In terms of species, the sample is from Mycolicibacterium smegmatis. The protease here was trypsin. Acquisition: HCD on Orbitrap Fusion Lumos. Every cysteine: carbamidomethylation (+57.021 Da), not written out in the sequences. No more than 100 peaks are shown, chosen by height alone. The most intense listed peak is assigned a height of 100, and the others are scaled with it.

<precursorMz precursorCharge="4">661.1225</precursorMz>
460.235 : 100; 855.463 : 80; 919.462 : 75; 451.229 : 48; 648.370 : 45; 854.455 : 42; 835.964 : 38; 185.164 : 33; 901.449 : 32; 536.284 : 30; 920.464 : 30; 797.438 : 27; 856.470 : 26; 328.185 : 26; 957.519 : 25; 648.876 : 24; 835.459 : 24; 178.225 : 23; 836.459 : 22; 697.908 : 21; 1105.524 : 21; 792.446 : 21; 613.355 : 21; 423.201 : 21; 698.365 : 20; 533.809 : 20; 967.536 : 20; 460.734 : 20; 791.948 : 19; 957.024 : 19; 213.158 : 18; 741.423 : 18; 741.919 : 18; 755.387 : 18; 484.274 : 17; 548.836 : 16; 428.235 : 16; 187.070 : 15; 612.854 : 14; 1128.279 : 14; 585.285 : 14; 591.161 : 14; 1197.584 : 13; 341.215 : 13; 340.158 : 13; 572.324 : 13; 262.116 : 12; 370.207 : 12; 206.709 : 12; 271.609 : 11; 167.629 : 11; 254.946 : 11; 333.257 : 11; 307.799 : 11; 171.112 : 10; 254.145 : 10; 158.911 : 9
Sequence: GGFAGLLLGSVSTSVAEAAERPVVVVR
Certainty: 0.90
Elemental formula: C117H197N33O36
Monoisotopic mass: 2640.4599 Da
Share of listed intensity explained: 33%
Cleavages seen: 8 of 26
Measured neutral mass: 2640.461 Da
Order not fixed by the main ion series: G1-F3, A4-L8, G9-V11, E17-R27
Peak identities: b10-H2O at 855.463 | y12++ at 648.370 | y16++ isotope at 835.964 | b10-H2O isotope at 856.470 | y19++ isotope at 957.519 | y12++ isotope at 648.876 | y16++ at 835.459 | y16++ 2nd isotope at 836.459 | y13++ at 697.908 | y15++ isotope at 792.446 | y11++ isotope at 613.355 | y15++ at 791.948 | y19++ at 957.024 | y14++ at 741.423 | y14++ isotope at 741.919 | y11++ at 612.854 | b3 at 262.116
Likely interfering peptide: LVDIGEAVGIVAAQSIGEPGTQLTM(ox)R [z=4] - b2 at 213.158 | b3 at 328.185 | y3 at 423.201 | y4 at 536.284 | b7 at 698.365 | b8 at 797.438 | b9 at 854.455 | y8 at 919.462 | b10 at 967.536 | y10 at 1105.524